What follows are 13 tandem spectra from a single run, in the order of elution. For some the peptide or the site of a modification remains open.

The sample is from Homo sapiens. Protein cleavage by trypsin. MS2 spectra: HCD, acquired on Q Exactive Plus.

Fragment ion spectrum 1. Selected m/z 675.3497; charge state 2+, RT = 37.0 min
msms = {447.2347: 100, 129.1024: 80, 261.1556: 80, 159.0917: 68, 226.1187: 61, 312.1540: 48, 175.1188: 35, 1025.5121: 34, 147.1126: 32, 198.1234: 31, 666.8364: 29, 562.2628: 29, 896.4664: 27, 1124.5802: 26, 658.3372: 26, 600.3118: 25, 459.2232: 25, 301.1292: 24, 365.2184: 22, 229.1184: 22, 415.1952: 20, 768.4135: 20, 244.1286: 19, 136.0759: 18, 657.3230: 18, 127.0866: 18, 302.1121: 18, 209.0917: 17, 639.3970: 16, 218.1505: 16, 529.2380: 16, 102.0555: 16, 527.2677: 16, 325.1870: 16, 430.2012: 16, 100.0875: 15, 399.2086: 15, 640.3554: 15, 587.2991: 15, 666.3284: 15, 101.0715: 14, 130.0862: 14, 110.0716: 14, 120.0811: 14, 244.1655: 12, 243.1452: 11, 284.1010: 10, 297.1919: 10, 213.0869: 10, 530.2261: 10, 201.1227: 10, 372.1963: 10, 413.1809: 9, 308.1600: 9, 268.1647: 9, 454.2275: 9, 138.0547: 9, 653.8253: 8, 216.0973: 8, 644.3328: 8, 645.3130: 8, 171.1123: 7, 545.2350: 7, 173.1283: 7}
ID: (+26)-QAVEQQIQSHR (0.80)
Labelled peaks:
immonium Q: 101.0715
immonium E: 102.0555
immonium H: 110.0716
a1: 127.0866
y1: 175.1188
a2: 198.1234
b2-NH3: 209.0917
b2: 226.1187
a3: 297.1919
b3-NH3: 308.1600
b3: 325.1870
y3: 399.2086
b4: 454.2275
y4: 527.2677
y5: 640.3554
p-NH3 2+: 666.8364
y6: 768.4135
y7: 896.4664
y8: 1025.5121
y9: 1124.5802

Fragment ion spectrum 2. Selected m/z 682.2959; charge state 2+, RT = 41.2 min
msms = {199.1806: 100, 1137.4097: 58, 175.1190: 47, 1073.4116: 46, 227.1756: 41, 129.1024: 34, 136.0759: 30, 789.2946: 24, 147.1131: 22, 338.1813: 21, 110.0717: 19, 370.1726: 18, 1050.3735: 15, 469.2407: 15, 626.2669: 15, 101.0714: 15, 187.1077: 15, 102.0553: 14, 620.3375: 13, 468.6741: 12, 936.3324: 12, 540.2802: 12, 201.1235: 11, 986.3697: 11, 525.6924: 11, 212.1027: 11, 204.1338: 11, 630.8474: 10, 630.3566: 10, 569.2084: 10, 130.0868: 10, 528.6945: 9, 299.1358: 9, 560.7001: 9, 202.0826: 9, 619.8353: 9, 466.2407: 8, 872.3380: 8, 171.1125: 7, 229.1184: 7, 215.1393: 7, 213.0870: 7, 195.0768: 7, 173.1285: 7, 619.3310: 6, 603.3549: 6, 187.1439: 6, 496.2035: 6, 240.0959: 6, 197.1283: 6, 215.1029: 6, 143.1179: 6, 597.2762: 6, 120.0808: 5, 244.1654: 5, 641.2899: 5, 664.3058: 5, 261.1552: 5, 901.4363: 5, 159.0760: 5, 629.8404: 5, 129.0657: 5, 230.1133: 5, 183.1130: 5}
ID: LLSNM(ox)M(diox)C(cam)QYR (0.90)
Theoretical neutral mass: 1362.5730 Da
Labelled peaks:
immonium Q: 101.0714
immonium Y: 136.0759
LS-CO internal: 173.1285
y1: 175.1190
LS-H2O internal: 183.1130
a2: 199.1806
LS internal: 201.1235
SN internal: 202.0826
b2: 227.1756
y2: 338.1813
y3: 466.2407
y6 2+: 468.6741
y7 2+: 525.6924
y8-NH3 2+: 560.7001
y8 2+: 569.2084
y4: 626.2669
y5: 789.2946
y6-CH4SO: 872.3380
y6: 936.3324
y7: 1050.3735
y8-CH4SO: 1073.4116
y8: 1137.4097

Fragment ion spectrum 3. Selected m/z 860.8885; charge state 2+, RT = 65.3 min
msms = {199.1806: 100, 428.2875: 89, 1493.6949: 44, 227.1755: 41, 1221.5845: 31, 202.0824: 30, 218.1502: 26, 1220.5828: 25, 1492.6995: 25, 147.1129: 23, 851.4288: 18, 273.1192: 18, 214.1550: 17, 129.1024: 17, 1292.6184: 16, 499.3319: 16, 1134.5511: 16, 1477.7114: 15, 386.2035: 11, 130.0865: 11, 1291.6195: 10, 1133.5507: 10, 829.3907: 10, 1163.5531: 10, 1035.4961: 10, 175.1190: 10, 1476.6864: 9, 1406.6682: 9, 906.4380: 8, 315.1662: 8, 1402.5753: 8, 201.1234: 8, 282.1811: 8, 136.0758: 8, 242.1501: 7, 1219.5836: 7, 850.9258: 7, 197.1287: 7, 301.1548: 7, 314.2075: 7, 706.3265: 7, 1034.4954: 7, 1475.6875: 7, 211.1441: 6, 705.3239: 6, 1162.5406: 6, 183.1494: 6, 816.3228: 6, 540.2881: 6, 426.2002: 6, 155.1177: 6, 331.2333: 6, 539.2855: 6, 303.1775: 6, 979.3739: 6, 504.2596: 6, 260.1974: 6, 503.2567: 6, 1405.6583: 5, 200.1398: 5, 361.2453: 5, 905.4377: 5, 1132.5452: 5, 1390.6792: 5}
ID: ASLNGADIYSGC(cam)C(triox)TLK (0.40)
Labelled peaks:
y1-H2O: 129.1024
y1-NH3: 130.0865
immonium Y: 136.0758
y1: 147.1129
y2: 260.1974
y3: 361.2453
b4: 386.2035
b5-NH3: 426.2002
y7: 816.3228
b9: 905.4377

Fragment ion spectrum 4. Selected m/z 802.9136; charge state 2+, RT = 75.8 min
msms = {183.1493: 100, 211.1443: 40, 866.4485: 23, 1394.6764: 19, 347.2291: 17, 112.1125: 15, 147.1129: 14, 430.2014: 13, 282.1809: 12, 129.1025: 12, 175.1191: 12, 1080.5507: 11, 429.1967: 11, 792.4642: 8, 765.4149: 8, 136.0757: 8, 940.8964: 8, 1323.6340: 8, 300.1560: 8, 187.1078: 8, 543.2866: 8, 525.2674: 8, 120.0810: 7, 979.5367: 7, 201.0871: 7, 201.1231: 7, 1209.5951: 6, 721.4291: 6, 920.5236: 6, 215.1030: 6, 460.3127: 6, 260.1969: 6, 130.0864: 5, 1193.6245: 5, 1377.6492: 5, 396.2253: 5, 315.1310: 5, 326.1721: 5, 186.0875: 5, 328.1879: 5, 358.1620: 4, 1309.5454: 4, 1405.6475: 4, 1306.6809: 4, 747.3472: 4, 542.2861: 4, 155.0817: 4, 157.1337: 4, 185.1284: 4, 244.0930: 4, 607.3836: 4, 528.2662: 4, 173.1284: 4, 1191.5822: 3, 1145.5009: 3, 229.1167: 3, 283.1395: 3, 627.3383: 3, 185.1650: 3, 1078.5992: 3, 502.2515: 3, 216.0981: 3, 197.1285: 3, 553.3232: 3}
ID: (+26)-AIANEC(cam)QANFISIK (0.80)
Labelled peaks:
immonium F: 120.0810
y1-H2O: 129.1025
y1-NH3: 130.0864
y1: 147.1129
IA-CO internal: 157.1337
IS-CO internal: 173.1284
a2: 183.1493
IA internal: 185.1284
AN internal: 186.0875
IS internal: 201.1231
b2: 211.1443
NE-CO internal: 216.0981
NE internal: 244.0930
y2: 260.1969
b3: 282.1809
ANE internal: 315.1310
y3: 347.2291
b4: 396.2253
y4: 460.3127
b5: 525.2674
y5: 607.3836
y6: 721.4291
y7: 792.4642
y8: 920.5236
y9: 1080.5507
b10: 1145.5009
y10-H2O: 1191.5822
y10: 1209.5951
y11: 1323.6340
y12-NH3: 1377.6492
y12: 1394.6764

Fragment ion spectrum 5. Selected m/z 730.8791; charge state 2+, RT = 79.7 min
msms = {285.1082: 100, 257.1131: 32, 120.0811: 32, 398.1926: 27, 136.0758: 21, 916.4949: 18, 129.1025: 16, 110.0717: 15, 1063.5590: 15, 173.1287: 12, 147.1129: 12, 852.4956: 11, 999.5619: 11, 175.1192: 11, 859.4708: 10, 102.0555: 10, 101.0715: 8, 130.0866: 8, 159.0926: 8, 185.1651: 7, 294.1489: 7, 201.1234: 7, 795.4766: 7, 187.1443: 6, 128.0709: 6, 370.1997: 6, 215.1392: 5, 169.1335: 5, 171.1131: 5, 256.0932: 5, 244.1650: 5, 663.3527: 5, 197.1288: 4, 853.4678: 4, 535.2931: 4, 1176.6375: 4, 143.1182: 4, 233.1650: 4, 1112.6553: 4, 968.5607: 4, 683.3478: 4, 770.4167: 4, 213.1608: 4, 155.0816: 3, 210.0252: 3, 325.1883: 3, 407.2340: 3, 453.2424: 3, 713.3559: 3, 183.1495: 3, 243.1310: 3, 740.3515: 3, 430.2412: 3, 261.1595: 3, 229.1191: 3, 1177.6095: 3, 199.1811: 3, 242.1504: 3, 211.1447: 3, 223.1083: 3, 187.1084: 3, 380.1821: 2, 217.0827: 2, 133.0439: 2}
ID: (+26)-EEIFGPVQQIM(ox)K (0.90)
Theoretical neutral mass: 1459.7381 Da
Labelled peaks:
immonium Q: 101.0715
immonium E: 102.0555
immonium F: 120.0811
a1: 128.0709
y1-H2O: 129.1025
y1-NH3: 130.0866
y1: 147.1129
GP internal: 155.0816
PV-CO internal: 169.1335
PV internal: 197.1288
IF-CO internal: 233.1650
QI internal: 242.1504
a2: 257.1131
IF internal: 261.1595
b2: 285.1082
y2: 294.1489
PVQ internal: 325.1883
a3: 370.1997
b3-H2O: 380.1821
b3: 398.1926
y3: 407.2340
y7 2+: 430.2412
y4: 535.2931
y5: 663.3527
y7-CH4SO: 795.4766
y8-CH4SO: 852.4956
y7: 859.4708
y8: 916.4949
y9-CH4SO: 999.5619
y9: 1063.5590
y10-CH4SO: 1112.6553
y10: 1176.6375

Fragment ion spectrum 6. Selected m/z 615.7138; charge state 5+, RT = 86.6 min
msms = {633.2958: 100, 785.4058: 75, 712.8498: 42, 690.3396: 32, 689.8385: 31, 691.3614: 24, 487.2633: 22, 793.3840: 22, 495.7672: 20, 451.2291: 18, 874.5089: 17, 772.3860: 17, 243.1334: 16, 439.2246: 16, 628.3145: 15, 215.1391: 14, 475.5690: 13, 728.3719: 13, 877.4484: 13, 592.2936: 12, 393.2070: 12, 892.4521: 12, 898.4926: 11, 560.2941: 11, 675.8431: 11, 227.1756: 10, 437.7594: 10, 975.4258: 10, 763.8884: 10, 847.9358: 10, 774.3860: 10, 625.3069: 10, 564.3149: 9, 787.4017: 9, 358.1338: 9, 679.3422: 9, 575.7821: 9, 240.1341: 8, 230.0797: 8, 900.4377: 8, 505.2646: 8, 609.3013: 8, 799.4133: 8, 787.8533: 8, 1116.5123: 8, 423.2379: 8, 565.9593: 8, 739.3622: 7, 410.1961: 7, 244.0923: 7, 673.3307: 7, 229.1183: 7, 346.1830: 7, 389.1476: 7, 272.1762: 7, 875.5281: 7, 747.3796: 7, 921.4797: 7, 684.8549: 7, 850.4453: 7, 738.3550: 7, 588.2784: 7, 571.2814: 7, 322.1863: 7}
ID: NRPSHVWLC(cam)DLPAASLNDQLPQHTFR selected as M+2 (0.99)
Theoretical neutral mass: 3071.5148 Da
Labelled peaks:
DL internal: 229.1183
PAA internal: 240.1341
DQ internal: 244.0923
y2: 322.1863
b6 2+: 346.1830
NDQ internal: 358.1338
LC(cam)D internal: 389.1476
y6 2+: 393.2070
y3: 423.2379
b7 2+: 439.2246
b8 2+: 495.7672
y8-NH3 2+: 505.2646
y4: 560.2941
b9 2+: 575.7821
b5: 592.2936
y10 2+: 628.3145
b10 2+: 633.2958
y11-H2O 2+: 675.8431
y11 2+: 684.8549
b11 2+: 689.8385
b11 2+ 13C: 690.3396
b6: 691.3614
y12 2+: 728.3719
y13 2+: 763.8884
y6: 785.4058
y14 2+: 799.4133
y15 2+: 847.9358
b7: 877.4484
y7: 898.4926

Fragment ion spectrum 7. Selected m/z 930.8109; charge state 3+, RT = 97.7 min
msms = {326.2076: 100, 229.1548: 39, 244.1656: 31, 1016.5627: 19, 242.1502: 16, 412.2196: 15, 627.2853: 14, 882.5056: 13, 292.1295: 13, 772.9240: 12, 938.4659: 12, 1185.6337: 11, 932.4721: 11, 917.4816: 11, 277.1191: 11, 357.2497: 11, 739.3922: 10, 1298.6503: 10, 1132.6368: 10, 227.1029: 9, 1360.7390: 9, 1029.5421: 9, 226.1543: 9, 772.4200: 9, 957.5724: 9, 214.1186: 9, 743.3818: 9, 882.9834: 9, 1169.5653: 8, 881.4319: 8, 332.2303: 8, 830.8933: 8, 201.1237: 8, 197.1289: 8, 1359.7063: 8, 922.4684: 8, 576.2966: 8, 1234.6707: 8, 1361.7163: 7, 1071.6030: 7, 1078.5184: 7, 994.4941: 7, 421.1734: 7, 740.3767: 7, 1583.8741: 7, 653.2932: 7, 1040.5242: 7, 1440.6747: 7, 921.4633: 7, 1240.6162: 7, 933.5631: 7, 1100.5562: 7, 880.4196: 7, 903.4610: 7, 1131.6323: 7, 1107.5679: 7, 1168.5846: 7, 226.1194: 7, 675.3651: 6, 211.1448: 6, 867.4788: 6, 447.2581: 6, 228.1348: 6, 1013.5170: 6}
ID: IQFHN(deam)VKPEYLDAYNSLTEAVLPK (0.50) or IQFHNVKPEYLDAYNSLTEAVLPK selected as M+1 (0.30)
Labelled peaks (best match):
y2-H2O: 226.1543
b2: 242.1502
y2: 244.1656
y3: 357.2497
b6: 740.3767
b12 2+: 743.3818
y9: 957.5724
y10: 1071.6030
y11: 1234.6707
b10-NH3: 1240.6162

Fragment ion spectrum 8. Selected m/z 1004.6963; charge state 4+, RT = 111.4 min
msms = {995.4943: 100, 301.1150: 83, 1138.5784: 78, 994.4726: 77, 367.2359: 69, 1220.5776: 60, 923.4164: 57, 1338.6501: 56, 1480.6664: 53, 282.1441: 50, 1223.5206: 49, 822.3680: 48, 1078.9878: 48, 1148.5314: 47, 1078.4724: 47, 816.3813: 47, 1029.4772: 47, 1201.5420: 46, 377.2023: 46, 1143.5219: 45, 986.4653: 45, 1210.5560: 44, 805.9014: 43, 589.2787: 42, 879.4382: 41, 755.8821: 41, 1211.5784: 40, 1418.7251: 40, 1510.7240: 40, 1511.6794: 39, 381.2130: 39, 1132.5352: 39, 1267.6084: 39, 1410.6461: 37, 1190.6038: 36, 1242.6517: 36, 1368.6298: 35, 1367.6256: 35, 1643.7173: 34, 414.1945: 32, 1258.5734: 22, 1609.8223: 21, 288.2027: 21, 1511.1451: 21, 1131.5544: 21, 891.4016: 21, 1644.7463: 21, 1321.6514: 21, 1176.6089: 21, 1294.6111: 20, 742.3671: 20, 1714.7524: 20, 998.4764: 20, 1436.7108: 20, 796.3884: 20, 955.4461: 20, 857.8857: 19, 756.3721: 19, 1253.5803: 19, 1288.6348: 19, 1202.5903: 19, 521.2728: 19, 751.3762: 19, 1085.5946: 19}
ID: NEGIDLTHNPEFTTC(cam)EFYMAYADYHDLM(ox)EITEK selected as M+2 (0.85)
Theoretical neutral mass: 4012.7118 Da
Labelled peaks:
b3: 301.1150
y3: 377.2023
b4: 414.1945
y13 2+: 822.3680
y14 2+: 857.8857
y7: 879.4382
y15-CH4SO 2+: 891.4016
y15 2+: 923.4164
b9: 994.4726
y17 2+: 1078.4724
y9: 1131.5544
b11: 1220.5776
y10: 1294.6111
b12: 1367.6256
b12 13C: 1368.6298
y12: 1480.6664
y13: 1643.7173
y14: 1714.7524

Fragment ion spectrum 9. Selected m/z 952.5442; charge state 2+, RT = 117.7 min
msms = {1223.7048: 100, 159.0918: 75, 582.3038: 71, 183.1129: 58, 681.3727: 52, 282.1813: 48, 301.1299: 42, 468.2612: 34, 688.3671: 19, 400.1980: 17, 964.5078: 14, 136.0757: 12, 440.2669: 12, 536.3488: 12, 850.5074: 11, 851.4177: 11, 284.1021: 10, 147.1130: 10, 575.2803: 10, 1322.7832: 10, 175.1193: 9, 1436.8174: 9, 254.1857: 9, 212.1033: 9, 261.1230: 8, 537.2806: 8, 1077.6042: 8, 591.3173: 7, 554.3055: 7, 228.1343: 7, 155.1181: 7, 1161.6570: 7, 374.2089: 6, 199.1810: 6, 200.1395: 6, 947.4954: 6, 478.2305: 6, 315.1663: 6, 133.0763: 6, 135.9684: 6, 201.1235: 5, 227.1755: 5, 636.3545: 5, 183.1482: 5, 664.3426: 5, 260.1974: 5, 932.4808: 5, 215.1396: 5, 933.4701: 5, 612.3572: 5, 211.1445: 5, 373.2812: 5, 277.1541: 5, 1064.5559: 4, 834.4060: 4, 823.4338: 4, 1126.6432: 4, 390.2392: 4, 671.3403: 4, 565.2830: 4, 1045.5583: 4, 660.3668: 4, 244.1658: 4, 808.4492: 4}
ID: (+26)-VGVWNVPYISNIYLIK (0.85)
Theoretical neutral mass: 1903.0608 Da
Labelled peaks:
immonium Y: 136.0757
y1: 147.1130
a2: 155.1181
immonium W: 159.0918
b2: 183.1129
LI-CO internal: 199.1810
NI-CO internal: 200.1395
IS internal: 201.1235
LI internal: 227.1755
NI internal: 228.1343
a3: 254.1857
y2: 260.1974
PY internal: 261.1230
YI internal: 277.1541
b3: 282.1813
WN internal: 301.1299
ISN internal: 315.1663
y3: 373.2812
PYI internal: 374.2089
IYL internal: 390.2392
VWN internal: 400.1980
a4: 440.2669
b4: 468.2612
YISN internal: 478.2305
y4: 536.3488
a5: 554.3055
b5-NH3: 565.2830
PYISN internal: 575.2803
b5: 582.3038
y10 2+: 612.3572
b6-NH3: 664.3426
b6: 681.3727
PYISNI internal: 688.3671
y7: 850.5074
y9: 1126.6432
y10: 1223.7048
y11: 1322.7832
y12: 1436.8174

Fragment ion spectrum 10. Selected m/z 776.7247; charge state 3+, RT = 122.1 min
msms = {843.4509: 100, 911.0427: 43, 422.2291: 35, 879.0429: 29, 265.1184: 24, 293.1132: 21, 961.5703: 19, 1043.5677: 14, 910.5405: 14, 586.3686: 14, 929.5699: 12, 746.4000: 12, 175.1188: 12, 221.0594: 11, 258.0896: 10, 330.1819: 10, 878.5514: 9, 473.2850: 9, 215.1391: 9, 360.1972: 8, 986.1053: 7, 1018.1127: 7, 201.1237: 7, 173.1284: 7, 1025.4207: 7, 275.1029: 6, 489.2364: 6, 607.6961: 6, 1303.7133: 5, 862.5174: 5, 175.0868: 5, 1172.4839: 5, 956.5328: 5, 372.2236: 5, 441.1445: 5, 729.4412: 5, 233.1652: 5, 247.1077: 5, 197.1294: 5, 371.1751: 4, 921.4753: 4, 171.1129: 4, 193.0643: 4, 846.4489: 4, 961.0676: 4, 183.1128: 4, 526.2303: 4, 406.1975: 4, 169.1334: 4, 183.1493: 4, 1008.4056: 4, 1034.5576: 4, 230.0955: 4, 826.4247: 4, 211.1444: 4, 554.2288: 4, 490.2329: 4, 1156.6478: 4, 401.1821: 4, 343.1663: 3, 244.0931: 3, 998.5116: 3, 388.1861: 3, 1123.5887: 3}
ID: GM(diox)YGIENEVFLSLPC(cam)ILNAR (0.85)
Theoretical neutral mass: 2327.1290 Da
Labelled peaks:
GI internal: 171.1129
LS-CO internal: 173.1284
y1: 175.1188
LS-H2O internal: 183.1128
LP-CO internal: 183.1493
a2: 193.0643
LS internal: 201.1237
LP internal: 211.1444
b2: 221.0594
PC(cam)-CO internal: 230.0955
EN internal: 244.0931
PC(cam) internal: 258.0896
y3: 360.1972
LPC(cam) internal: 371.1751
y7 2+: 422.2291
b4: 441.1445
y4: 473.2850
NEVF internal: 490.2329
a5: 526.2303
b5: 554.2288
y5: 586.3686
y6: 746.4000
y7-NH3: 826.4247
y7: 843.4509
y8: 956.5328
b9-NH3: 1008.4056
b9: 1025.4207
y9: 1043.5677
y10: 1156.6478
b10: 1172.4839
y11: 1303.7133

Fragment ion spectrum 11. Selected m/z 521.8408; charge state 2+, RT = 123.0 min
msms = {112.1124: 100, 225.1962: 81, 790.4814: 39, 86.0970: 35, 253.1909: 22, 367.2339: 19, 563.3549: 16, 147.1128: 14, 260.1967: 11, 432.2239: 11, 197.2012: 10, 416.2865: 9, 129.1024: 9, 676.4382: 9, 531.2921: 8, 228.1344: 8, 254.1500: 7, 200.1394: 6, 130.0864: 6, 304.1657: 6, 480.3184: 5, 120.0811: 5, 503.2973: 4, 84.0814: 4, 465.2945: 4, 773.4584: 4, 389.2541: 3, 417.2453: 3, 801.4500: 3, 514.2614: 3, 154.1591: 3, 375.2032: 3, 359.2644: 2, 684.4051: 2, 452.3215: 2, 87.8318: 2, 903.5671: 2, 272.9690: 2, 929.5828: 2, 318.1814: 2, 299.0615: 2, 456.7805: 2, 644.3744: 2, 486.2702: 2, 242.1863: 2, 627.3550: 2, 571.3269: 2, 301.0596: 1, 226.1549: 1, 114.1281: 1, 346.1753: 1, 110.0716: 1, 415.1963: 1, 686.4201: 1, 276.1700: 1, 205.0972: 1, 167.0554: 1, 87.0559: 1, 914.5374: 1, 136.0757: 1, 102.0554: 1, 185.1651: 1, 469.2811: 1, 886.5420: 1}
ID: (+26)-ILNIFGVIK (0.85)
Theoretical neutral mass: 1041.6587 Da
Labelled peaks:
immonium K-NH3: 84.0814
immonium L/I: 86.0970
immonium N: 87.0559
a1: 112.1124
immonium F: 120.0811
y1-H2O: 129.1024
y1-NH3: 130.0864
y1: 147.1128
LN-CO internal: 200.1394
FG internal: 205.0972
a2: 225.1962
LN internal: 228.1344
y2-H2O: 242.1863
b2: 253.1909
y2: 260.1967
FGV internal: 304.1657
IFG internal: 318.1814
y3: 359.2644
b3: 367.2339
NIF internal: 375.2032
y4: 416.2865
NIFG internal: 432.2239
a4: 452.3215
b4: 480.3184
y5: 563.3549
y6: 676.4382
b6: 684.4051
y7-NH3: 773.4584
y7: 790.4814
y8-NH3: 886.5420
y8: 903.5671

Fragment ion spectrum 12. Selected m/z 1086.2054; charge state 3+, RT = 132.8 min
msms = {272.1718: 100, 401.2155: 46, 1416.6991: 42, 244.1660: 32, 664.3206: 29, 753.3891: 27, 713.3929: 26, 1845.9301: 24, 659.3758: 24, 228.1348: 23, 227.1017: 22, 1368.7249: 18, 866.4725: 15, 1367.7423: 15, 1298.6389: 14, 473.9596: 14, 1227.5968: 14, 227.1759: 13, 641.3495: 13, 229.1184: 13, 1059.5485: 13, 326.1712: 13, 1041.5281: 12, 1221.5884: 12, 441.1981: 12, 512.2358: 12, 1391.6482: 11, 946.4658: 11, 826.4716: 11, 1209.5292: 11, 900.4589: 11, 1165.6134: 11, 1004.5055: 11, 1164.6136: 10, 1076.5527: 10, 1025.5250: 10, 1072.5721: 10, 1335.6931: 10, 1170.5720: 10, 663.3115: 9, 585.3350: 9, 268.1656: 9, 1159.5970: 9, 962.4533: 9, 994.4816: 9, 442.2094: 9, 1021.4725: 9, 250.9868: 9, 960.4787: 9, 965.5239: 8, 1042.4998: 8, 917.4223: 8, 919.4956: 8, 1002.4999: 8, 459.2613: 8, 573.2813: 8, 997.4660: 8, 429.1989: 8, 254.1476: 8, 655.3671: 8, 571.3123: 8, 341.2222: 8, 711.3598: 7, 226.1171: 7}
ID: VQC(cam)FGEDVC(cam)ISIPEVDAYVM(ox)VLQAIEPR selected as M+3 (0.85)
Theoretical neutral mass: 3252.5505 Da
Labelled peaks:
b2: 228.1348
y2: 272.1718
PEV internal: 326.1712
y3: 401.2155
PEVD internal: 441.1981
VM(ox)VL internal: 459.2613
PEVDA internal: 512.2358
y5: 585.3350
y6: 713.3929
y7: 826.4716
y9: 1072.5721
y16: 1845.9301

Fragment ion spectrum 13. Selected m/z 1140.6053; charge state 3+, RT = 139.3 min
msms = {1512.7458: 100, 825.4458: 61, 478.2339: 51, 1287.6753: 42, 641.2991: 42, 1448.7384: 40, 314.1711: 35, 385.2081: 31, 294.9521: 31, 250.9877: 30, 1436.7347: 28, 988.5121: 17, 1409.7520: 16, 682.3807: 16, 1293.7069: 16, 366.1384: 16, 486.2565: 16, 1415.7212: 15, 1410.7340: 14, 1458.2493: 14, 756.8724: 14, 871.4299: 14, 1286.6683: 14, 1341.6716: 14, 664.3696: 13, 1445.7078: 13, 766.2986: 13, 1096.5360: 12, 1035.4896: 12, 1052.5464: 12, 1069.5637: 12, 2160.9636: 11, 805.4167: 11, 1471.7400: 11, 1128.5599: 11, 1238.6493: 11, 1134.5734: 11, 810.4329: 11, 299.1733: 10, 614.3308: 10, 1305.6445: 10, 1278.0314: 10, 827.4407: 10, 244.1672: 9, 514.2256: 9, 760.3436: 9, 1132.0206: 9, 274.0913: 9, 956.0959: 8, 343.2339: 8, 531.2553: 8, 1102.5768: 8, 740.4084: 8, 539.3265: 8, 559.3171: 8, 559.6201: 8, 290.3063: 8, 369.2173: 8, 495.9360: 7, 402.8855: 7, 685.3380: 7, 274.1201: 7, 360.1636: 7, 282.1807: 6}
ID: ALEAPSIQIQELC(cam)LNIIPTFANLIDYPSM(ox)K selected as M+1 (0.75) or ALEAPSIQIQELC(cam)LN(deam)IIPTFANLIDYPSM(ox)K (0.15)
A deamidated peptide is hard to tell from a heavier isotope of the unmodified one.
Labelled peaks (best match):
ANL internal: 299.1733
b3: 314.1711
b4: 385.2081
y4: 478.2339
PTFAN internal: 531.2553
y5: 641.2991
b7-H2O: 664.3696
b7: 682.3807
y13 2+: 756.8724
b8: 810.4329
y9: 1096.5360
p-NH3 3+: 1134.5734
b12: 1293.7069
y13-CH4SO: 1448.7384
y13: 1512.7458